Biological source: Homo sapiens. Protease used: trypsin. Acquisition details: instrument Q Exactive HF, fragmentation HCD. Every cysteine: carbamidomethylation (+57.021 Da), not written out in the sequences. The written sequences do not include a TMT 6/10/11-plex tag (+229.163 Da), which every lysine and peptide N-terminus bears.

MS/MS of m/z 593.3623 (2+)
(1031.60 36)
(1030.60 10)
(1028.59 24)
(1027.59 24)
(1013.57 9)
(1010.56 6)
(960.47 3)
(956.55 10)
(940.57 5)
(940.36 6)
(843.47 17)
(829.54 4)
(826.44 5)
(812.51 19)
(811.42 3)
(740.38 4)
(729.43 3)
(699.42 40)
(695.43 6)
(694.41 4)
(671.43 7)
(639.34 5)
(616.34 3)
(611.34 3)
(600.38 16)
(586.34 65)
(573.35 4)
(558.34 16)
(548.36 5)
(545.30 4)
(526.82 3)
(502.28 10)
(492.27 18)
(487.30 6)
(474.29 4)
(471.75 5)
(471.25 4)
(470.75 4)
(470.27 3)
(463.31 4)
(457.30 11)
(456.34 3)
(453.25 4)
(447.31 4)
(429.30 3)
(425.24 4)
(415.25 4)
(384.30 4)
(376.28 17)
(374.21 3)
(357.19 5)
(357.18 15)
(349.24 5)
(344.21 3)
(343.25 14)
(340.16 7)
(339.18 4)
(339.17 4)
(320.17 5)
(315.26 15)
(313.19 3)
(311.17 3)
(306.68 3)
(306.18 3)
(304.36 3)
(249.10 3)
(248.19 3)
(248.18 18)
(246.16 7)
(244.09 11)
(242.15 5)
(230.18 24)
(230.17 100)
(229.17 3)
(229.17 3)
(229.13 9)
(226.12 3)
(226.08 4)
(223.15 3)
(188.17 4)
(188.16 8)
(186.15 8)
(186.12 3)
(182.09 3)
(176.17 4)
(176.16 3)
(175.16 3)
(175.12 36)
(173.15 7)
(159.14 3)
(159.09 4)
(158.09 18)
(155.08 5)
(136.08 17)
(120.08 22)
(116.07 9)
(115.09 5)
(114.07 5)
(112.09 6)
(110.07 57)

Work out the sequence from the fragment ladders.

Precursor record: m/z 593.3623 | charge 2+ | neutral mass 1184.710 Da.

Here is the y series, read from the C-terminus and starting from water plus a proton (19.018):
y1 175.12: +156.10 = R
y2 246.16: +71.04 = A
y3 374.21: +128.05 = Q
y4 487.30: +113.09 = L/I
y5 600.38: +113.08 = L/I
y6 729.43: +129.05 = E
y7 843.47: +114.04 = N
Last y ion to whole peptide (MH+): 342.25 = L/I with the terminal +229.16

b series, N-terminal residue first, counted from a proton (1.007):
b1 343.25: +342.24 = L/I with the terminal +229.16
b2 457.30: +114.05 = N
b3 586.34: +129.04 = E
b4 699.42: +113.08 = L/I
b5 812.51: +113.09 = L/I
b6 940.57: +128.06 = Q
Delta (MH+ - H2O - last b): 227.14 = a gap that fits A + R, or L/I + N, or Q + V (order open)

The matched sequence, LNEILQAR, has a theoretical mass of 1184.708 Da. Telling L from I takes more than these masses.

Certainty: 0.99
Ion assignments:
230.17,tag ion
586.34,b3+
699.42,b4+
175.12,y1+
812.51,b5+
158.09,y1-NH3+
843.47,y7+
558.34,a3+
600.38,y5+
357.18,internal NEI
315.26,a1+
343.25,b1+
457.30,b2+
229.13,y2-NH3+
246.16,y2+
671.43,a4+
112.09,Imm-R-NH3
487.30,y4+
826.44,y7-NH3+
357.19,y3-NH3+
940.57,b6+
339.17,internal NEI-H2O
729.43,y6+
429.30,a2+
374.21,y3+
313.19,internal LQA
470.27,y4-NH3+